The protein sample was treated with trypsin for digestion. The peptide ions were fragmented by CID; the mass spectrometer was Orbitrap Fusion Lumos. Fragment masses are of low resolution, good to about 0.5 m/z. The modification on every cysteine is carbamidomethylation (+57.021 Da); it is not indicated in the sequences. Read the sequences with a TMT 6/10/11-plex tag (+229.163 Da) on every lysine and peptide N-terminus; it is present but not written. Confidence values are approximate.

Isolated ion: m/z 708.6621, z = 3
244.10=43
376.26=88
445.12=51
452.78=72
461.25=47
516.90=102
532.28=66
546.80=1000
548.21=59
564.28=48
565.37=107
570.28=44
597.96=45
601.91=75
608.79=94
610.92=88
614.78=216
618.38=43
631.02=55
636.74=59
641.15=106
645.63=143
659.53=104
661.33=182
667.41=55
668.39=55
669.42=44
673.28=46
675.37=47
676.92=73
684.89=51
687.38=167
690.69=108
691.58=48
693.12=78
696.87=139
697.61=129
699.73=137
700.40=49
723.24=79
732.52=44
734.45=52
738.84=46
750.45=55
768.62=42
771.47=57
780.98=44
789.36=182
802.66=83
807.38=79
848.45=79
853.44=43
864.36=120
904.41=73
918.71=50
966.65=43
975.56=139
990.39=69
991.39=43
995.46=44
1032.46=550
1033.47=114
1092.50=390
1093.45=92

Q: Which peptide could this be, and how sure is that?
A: NTSEQDQPMGGWEM[Oxidation]IR
Posterior probability: 0.98

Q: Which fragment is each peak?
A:
516.90 b7++
532.28 b3
546.80 y9++
564.28 y4
565.37 b8++
610.92 y10++
659.53 b10++ or y11-H2O++
661.33 b4
668.39 y11++
750.45 y5
771.47 b5-H2O
780.98 b12++
789.36 b5
807.38 y6
864.36 y7
904.41 b6
975.56 b15++
995.46 y8
1032.46 b7
1033.47 b7 isotope
1092.50 y9
1093.45 y9 isotope

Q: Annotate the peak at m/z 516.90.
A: At m/z 516.90 the ion is b7++, which denotes the first 7 residues (NTSEQDQ), charge 2+.

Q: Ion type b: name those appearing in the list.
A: b3, b4, b5, b6, b7, b8, b12 and b15.